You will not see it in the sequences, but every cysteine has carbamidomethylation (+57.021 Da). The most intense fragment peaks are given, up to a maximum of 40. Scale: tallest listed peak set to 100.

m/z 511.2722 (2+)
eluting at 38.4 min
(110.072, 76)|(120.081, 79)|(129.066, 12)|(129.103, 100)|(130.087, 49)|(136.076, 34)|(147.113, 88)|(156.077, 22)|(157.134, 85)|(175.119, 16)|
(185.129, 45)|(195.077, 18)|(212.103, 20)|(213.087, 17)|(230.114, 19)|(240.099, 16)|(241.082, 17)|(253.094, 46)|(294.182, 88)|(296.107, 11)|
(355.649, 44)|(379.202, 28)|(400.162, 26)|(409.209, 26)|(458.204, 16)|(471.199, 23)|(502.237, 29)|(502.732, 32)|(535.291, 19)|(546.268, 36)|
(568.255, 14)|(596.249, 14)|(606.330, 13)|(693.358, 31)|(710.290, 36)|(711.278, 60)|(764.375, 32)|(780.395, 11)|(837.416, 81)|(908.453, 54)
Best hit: LAGSSAGVTMK (prob. 99%)
Molecular formula: C42H76N12O15S
Mass error: +2.4 ppm
Matched intensity: 41%
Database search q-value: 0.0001
Measured neutral mass: 1020.530 Da
Annotation: 147.113: y1, 379.202: y3, 535.291: y5, 606.330: y6, 693.358: y7, 780.395: y8, 837.416: y9, 908.453: y10, 185.129: b2, 129.103: y1-H2O, 130.087: y1-NH3, 157.134: a2

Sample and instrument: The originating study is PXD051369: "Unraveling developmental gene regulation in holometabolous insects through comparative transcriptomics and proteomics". The sample under study is from Bombyx mori. Recorded for this sample: material: whole animal; time: pupa, day 3 post-pupation; stage: pupa. The digesting enzyme was trypsin. Tandem mass spectra were obtained on Orbitrap Exploris 480 by means of HCD fragmentation.